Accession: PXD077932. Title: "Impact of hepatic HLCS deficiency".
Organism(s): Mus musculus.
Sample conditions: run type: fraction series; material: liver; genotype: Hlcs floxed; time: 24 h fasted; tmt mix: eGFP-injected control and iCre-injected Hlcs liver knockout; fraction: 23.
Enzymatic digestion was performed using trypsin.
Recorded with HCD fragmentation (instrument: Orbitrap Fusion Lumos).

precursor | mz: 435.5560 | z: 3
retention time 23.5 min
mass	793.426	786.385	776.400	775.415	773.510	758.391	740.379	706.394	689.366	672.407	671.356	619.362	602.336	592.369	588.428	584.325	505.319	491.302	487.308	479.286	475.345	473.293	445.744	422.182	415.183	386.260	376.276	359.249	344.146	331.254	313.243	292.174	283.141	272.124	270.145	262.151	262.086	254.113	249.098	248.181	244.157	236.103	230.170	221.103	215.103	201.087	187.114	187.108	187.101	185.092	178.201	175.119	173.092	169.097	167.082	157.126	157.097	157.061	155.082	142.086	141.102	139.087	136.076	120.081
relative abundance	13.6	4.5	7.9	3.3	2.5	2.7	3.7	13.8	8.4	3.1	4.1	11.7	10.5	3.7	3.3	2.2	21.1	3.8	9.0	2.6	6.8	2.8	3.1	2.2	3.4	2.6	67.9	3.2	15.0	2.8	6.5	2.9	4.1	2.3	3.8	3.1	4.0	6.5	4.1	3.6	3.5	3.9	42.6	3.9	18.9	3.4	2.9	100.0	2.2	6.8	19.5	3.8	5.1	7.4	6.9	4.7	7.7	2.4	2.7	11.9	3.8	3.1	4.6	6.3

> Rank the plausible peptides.
[Acetyl]-ATPEASGSGEK[TMT6plex]
Estimated confidence: 95%

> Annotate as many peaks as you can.
173.092 is EA-CO internal; 187.108 is a2; 201.087 is EA internal; 215.103 is b2; 230.170 is tag ion; 244.157 is y2-H2O^2; 359.249 is y1-NH3; 376.276 is y1; 487.308 is y2-H2O; 505.319 is y2; 689.366 is y5-NH3; 706.394 is y5; 775.415 is y6-H2O; 776.400 is y6-NH3; 793.426 is y6

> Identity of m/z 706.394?
The annotation at m/z 706.394 is y5, which stands for the last 5 residues (GSGEK), charge 1+.